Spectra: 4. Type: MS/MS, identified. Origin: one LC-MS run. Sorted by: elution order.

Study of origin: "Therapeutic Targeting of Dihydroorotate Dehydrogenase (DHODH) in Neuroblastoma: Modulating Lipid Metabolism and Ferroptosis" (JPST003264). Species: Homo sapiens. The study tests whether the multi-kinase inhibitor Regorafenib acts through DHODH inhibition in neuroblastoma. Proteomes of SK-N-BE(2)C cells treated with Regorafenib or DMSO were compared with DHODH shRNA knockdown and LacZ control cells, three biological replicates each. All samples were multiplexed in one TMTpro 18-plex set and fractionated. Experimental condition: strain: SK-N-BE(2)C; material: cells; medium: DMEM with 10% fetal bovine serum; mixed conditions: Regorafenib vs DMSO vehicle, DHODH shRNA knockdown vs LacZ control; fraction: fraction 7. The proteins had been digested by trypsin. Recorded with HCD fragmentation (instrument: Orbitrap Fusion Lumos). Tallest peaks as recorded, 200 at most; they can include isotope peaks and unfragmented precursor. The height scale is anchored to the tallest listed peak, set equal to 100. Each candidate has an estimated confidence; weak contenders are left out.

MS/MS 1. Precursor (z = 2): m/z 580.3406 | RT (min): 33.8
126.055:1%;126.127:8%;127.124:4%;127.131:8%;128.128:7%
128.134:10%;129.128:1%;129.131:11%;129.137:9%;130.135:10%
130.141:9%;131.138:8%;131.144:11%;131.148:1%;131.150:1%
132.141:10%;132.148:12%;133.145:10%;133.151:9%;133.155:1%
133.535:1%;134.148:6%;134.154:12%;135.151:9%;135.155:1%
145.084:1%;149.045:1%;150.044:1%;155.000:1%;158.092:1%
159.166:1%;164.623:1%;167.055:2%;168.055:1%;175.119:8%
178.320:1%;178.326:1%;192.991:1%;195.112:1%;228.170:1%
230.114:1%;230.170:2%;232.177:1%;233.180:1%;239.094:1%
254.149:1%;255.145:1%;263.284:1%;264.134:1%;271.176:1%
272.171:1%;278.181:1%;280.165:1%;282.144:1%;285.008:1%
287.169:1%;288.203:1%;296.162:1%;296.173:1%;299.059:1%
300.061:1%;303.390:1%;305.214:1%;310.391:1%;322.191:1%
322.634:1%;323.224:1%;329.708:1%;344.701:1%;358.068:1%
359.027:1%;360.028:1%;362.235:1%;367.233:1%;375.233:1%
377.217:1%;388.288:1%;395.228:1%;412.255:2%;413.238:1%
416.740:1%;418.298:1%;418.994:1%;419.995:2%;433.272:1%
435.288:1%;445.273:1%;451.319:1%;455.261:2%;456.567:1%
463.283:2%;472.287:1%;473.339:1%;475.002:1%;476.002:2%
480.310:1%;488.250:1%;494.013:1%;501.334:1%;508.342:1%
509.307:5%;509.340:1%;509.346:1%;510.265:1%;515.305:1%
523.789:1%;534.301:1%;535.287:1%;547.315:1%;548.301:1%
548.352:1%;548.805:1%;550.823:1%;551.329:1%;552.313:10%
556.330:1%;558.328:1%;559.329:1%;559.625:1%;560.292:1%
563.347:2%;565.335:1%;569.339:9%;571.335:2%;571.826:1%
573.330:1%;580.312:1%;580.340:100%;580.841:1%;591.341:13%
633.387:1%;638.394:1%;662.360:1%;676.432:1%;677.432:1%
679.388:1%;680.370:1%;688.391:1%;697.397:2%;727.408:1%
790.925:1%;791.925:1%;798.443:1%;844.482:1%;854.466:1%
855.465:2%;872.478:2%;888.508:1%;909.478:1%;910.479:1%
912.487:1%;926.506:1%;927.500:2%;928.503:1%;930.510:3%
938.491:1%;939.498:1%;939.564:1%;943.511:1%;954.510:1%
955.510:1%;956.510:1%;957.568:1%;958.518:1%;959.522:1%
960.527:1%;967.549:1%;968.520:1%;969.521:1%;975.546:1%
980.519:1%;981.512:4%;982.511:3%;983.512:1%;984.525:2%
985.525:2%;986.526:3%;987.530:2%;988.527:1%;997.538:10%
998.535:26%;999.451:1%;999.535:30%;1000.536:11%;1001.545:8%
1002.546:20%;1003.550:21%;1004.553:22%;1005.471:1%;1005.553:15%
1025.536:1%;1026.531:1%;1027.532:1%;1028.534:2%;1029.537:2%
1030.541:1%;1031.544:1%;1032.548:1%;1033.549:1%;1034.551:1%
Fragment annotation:
mz,ion
175.119,y(1) +R
288.203,y(2) +I
375.233,y(3) +S
472.287,y(4) +P
569.339,y(5) +P
697.397,y(6) +Q
798.443,y(7) +T
362.235,b(1) +[TMTpro]-G
463.283,b(2) +T
591.341,b(3) +Q
688.391,b(4) +P
872.478,b(6) +PS
158.092,y(1)-NH3
271.176,y(2)-NH3
455.261,y(4)-NH3
552.313,y(5)-NH3
679.388,y(6)-H2O
680.370,y(6)-NH3
445.273,b(2)-H2O
573.330,b(3)-H2O
854.466,b(6)-H2O
967.549,b(7)-H2O
435.288,a(2)
563.347,a(3)
844.482,a(6)
571.335,prec-H2O 2+
571.826,prec-NH3 2+
580.340,prec 2+
264.134,PPS-H2O internal
282.144,PPS internal
395.228,PPSI internal
305.214,cleaved tag
126.127,reporter ion
127.124,reporter ion
127.131,reporter ion
128.128,reporter ion
128.134,reporter ion
129.128,reporter ion
129.131,reporter ion
129.137,reporter ion
130.135,reporter ion
130.141,reporter ion
131.138,reporter ion
131.144,reporter ion
131.148,reporter ion
131.150,reporter ion
132.141,reporter ion
132.148,reporter ion
133.145,reporter ion
133.151,reporter ion
133.155,reporter ion
134.148,reporter ion
134.154,reporter ion
135.151,reporter ion
135.155,reporter ion
580.841,prec 2+ isotope
Leading candidate: [TMTpro]-GTQPPSIR (confidence 0.99)
Molecular formula: C44[13C]7H87N13[15N]2O15 | Explained intensity: 56% | Protein's organism: Homo sapiens

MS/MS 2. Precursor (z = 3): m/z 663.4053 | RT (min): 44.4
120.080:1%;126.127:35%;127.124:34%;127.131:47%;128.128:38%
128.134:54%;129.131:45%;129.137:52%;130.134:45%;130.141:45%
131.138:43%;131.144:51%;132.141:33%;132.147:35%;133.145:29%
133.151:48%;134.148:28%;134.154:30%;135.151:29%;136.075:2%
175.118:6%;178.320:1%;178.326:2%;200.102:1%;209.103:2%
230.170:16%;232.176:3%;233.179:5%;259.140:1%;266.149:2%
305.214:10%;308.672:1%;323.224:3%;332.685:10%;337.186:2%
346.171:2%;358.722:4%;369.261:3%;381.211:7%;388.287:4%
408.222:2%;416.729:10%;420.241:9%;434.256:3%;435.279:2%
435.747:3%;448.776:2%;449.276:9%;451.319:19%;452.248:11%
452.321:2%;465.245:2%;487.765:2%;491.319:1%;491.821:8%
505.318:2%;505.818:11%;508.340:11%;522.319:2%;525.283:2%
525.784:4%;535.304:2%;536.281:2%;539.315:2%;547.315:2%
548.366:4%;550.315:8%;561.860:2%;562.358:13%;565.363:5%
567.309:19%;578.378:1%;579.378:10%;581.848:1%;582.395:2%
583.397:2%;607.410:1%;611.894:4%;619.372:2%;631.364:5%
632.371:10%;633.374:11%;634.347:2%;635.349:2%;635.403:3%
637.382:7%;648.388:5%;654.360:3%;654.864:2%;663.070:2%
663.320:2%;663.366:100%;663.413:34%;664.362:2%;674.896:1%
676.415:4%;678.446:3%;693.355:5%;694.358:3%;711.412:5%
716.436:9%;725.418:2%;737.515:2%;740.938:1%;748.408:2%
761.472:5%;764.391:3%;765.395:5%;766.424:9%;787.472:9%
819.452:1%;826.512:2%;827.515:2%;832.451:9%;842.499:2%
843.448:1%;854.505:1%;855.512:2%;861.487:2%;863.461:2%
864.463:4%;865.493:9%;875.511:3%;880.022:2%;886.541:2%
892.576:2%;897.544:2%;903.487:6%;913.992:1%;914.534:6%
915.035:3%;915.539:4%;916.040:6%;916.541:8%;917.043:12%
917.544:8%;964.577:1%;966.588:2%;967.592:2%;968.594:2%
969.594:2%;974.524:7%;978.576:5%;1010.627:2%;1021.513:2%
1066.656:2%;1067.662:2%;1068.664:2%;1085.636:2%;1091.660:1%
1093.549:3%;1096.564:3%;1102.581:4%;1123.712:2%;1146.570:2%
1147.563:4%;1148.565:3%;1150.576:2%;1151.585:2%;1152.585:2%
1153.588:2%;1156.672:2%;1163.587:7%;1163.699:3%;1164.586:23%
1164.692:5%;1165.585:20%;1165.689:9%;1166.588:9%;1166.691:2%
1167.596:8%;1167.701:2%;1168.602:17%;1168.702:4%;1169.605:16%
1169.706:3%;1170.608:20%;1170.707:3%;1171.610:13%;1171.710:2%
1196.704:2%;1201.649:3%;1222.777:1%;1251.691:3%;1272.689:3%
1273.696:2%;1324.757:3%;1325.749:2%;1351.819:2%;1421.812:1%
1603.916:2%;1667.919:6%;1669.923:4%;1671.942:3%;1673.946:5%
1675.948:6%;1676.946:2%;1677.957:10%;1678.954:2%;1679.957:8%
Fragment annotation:
mz,ion
451.319,y(1) +K[TMTpro]
508.340,y(2) +G
637.382,y(3) +E
766.424,y(4) +E
865.493,y(5) +V
978.576,y(6) +I
1091.660,y(7) +I
1251.691,y(8) +C[Carbamidomethyl]
737.515,b(1) +[TMTpro]-K[TMTpro]
369.261,b(1) 2+
897.544,b(2) +C[Carbamidomethyl]
449.276,b(2) 2+
1010.627,b(3) +I
505.818,b(3) 2+
1123.712,b(4) +I
562.358,b(4) 2+
1222.777,b(5) +V
611.894,b(5) 2+
1351.819,b(6) +E
676.415,b(6) 2+
740.938,b(7) 2+ +E
491.319,y(2)-NH3
619.372,y(3)-H2O
748.408,y(4)-H2O
305.214,cleaved tag
126.127,reporter ion
127.124,reporter ion
127.131,reporter ion
128.128,reporter ion
128.134,reporter ion
129.131,reporter ion
129.137,reporter ion
130.134,reporter ion
130.141,reporter ion
131.138,reporter ion
131.144,reporter ion
132.141,reporter ion
132.147,reporter ion
133.145,reporter ion
133.151,reporter ion
134.148,reporter ion
134.154,reporter ion
135.151,reporter ion
452.321,y(1) isotope
Leading candidate: [TMTpro]-K[TMTpro]C[Carbamidomethyl]IIVEEGK[TMTpro] (confidence 0.99)
Molecular formula: C70[13C]21H157N15[15N]6O24S | Explained intensity: 51% | Protein's organism: Homo sapiens

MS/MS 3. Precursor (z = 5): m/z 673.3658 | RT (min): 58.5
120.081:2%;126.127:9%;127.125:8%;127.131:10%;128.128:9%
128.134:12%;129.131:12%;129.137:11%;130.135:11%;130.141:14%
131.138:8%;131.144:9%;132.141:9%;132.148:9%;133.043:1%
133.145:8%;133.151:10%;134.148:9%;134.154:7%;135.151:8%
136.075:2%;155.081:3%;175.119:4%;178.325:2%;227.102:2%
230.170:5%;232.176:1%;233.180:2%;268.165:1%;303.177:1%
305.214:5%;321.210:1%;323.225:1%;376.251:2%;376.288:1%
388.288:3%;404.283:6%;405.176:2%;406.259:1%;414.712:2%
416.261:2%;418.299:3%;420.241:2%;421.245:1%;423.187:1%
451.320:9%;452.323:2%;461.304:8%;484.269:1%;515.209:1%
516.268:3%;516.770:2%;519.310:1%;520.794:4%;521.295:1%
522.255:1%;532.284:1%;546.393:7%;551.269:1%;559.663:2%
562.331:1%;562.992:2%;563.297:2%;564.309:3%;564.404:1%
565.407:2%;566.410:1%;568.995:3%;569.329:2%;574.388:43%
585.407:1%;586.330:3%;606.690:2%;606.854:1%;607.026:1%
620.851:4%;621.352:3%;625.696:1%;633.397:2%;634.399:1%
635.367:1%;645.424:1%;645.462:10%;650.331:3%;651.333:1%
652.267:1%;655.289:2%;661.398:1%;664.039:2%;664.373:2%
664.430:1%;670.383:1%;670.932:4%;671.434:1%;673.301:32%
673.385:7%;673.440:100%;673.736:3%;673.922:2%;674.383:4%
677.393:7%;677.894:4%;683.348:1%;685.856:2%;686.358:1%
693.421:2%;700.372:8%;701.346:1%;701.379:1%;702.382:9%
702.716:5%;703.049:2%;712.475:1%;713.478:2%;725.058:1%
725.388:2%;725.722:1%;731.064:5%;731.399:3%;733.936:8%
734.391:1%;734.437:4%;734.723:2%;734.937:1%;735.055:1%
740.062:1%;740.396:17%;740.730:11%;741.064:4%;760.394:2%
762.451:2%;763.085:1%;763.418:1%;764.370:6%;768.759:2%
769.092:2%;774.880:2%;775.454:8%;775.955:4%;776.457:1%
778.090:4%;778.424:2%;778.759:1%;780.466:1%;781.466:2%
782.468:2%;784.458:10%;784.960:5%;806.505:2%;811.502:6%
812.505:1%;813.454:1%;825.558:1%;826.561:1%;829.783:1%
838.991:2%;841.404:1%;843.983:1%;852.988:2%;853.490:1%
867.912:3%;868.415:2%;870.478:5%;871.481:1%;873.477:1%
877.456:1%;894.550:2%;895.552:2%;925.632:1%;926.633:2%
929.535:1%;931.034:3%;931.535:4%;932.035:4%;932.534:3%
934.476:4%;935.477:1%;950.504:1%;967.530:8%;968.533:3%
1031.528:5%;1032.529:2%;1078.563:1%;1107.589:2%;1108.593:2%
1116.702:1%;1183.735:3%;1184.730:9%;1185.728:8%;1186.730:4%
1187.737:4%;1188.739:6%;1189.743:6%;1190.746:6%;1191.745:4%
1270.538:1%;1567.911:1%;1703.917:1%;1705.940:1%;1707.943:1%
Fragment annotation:
mz,ion
175.119,y(1) +R
303.177,y(2) +Q
416.261,y(3) +L
563.297,y(4) +M[Oxidation]
650.331,y(5) +S
764.370,y(6) +N
877.456,y(7) +I
934.476,y(8) +G
1031.528,y(9) +P
516.268,y(9) 2+
670.383,b(3) +[TMTpro]-HLD
520.794,b(6) 2+ +RVD
564.309,b(7) 2+ +S
620.851,b(8) 2+ +I
677.393,b(9) 2+ +L
733.936,b(10) 2+ +L
1567.911,b(11) +T
784.458,b(11) 2+
852.988,b(12) 2+ +H
568.995,b(12) 3+
606.690,b(13) 3+ +I
625.696,b(14) 3+ +G
664.039,b(15) 3+ +D
702.382,b(16) 3+ +D
740.396,b(17) 3+ +N
778.090,b(18) 3+ +L
586.330,y(5)-CH4SO
700.372,y(6)-CH4SO
813.454,y(7)-CH4SO
870.478,y(8)-CH4SO
967.530,y(9)-CH4SO
484.269,y(9)-CH4SO 2+
775.454,b(11)-H2O 2+
843.983,b(12)-H2O 2+
929.535,b(14)-NH3 2+
268.165,LPG internal
305.214,cleaved tag
126.127,reporter ion
127.125,reporter ion
127.131,reporter ion
128.128,reporter ion
128.134,reporter ion
129.131,reporter ion
129.137,reporter ion
130.135,reporter ion
130.141,reporter ion
131.138,reporter ion
131.144,reporter ion
132.141,reporter ion
132.148,reporter ion
133.145,reporter ion
133.151,reporter ion
134.148,reporter ion
134.154,reporter ion
135.151,reporter ion
516.770,y(9) 2+ isotope
521.295,b(6) 2+ isotope
569.329,b(12) 3+ isotope
607.026,b(13) 3+ isotope
621.352,b(8) 2+ isotope
651.333,y(5) isotope
664.373,b(15) 3+ isotope
677.894,b(9) 2+ isotope
701.379,y(6)-CH4SO isotope
702.716,b(16) 3+ isotope
703.049,b(16) 3+ 2nd isotope
734.437,b(10) 2+ isotope
734.937,b(10) 2+ 2nd isotope
740.730,b(17) 3+ isotope
741.064,b(17) 3+ 2nd isotope
775.955,b(11)-H2O 2+ isotope
776.457,b(11)-H2O 2+ 2nd isotope
778.424,b(18) 3+ isotope
778.759,b(18) 3+ 2nd isotope
784.960,b(11) 2+ isotope
853.490,b(12) 2+ isotope
871.481,y(8)-CH4SO isotope
935.477,y(8) isotope
968.533,y(9)-CH4SO isotope
1032.529,y(9) isotope
Leading candidate: [TMTpro]-HLDRVDSILLTHIGDDNLPGINSM[Oxidation]LQR (confidence 0.90)
Molecular formula: C138[13C]7H241N41[15N]2O46S | Explained intensity: 46% | Protein's organism: Homo sapiens

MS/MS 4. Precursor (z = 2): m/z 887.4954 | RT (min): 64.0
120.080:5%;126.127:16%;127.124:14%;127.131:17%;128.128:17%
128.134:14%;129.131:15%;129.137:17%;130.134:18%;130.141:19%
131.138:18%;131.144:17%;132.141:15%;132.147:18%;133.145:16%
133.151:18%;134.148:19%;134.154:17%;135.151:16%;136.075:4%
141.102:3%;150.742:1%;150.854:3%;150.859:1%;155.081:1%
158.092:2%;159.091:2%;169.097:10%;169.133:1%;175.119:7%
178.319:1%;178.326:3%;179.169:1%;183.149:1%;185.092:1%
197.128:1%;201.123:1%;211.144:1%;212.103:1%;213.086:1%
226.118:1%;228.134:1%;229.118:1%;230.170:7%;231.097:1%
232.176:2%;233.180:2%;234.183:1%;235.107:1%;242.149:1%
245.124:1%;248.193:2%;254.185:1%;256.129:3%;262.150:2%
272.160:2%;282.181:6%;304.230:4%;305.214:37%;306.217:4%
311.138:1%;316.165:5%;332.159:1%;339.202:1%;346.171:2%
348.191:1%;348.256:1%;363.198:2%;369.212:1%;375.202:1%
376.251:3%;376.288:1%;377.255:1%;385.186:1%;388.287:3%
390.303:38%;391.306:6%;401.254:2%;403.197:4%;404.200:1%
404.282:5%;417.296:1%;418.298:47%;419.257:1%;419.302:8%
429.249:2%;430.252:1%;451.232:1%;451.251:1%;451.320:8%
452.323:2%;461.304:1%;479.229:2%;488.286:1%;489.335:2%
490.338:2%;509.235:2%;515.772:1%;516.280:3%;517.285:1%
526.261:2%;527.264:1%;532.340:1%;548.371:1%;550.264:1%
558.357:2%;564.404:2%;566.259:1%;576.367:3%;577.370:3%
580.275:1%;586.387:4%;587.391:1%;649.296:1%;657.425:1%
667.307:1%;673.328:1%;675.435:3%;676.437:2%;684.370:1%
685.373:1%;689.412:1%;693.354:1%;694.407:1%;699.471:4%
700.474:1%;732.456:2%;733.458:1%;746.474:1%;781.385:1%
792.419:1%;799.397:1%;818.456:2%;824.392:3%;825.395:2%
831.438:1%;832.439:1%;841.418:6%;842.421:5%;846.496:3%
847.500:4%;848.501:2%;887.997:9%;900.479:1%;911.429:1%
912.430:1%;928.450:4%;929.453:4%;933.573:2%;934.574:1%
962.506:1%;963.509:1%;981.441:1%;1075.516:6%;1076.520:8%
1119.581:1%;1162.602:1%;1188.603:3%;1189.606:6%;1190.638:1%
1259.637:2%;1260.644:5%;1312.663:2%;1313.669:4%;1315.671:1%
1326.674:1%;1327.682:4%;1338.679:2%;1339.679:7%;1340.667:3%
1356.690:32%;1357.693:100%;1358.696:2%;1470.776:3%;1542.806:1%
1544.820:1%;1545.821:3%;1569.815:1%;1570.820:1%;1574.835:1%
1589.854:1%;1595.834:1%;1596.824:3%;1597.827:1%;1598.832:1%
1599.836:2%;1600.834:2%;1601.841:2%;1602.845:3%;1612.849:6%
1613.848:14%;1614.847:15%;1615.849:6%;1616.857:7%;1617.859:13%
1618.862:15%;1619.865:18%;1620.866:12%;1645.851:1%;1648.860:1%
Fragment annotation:
mz,ion
175.119,y(1) +R
262.150,y(2) +S
363.198,y(3) +T
526.261,y(4) +Y
673.328,y(5) +F
841.418,y(7) +PA
928.450,y(8) +S
1075.516,y(9) +F
1188.603,y(10) +I
1259.637,y(11) +A
1356.690,y(12) +P
418.298,b(1) +[TMTpro]-I
586.387,b(3) +PA
699.471,b(4) +I
933.573,b(6) +FS
158.092,y(1)-NH3
245.124,y(2)-NH3
346.171,y(3)-NH3
509.235,y(4)-NH3
824.392,y(7)-NH3
911.429,y(8)-NH3
1338.679,y(12)-H2O
390.303,a(1)
256.129,SPA internal
282.181,PAI internal
316.165,PAF internal
332.159,FSP internal
348.191,IFS internal
403.197,FSPA internal
429.249,PAIF internal
479.229,PAFY internal
516.280,PAIFS internal
580.275,PAFYT internal
667.307,PAFYTS internal
120.080,F immonium
136.075,Y immonium
305.214,cleaved tag
126.127,reporter ion
127.124,reporter ion
127.131,reporter ion
128.128,reporter ion
128.134,reporter ion
129.131,reporter ion
129.137,reporter ion
130.134,reporter ion
130.141,reporter ion
131.138,reporter ion
131.144,reporter ion
132.141,reporter ion
132.147,reporter ion
133.145,reporter ion
133.151,reporter ion
134.148,reporter ion
134.154,reporter ion
135.151,reporter ion
306.217,cleaved tag isotope
391.306,a(1) isotope
404.200,FSPA internal isotope
419.302,b(1) isotope
430.252,PAIF internal isotope
517.285,PAIFS internal isotope
527.264,y(4) isotope
587.391,b(3) isotope
700.474,b(4) isotope
825.395,y(7)-NH3 isotope
842.421,y(7) isotope
912.430,y(8)-NH3 isotope
929.453,y(8) isotope
934.574,b(6) isotope
1076.520,y(9) isotope
Leading candidate: [TMTpro]-IPAIFSPAFYTSR (confidence 0.99)
Molecular formula: C79[13C]7H129N17[15N]2O21 | Explained intensity: 58% | Protein's organism: Homo sapiens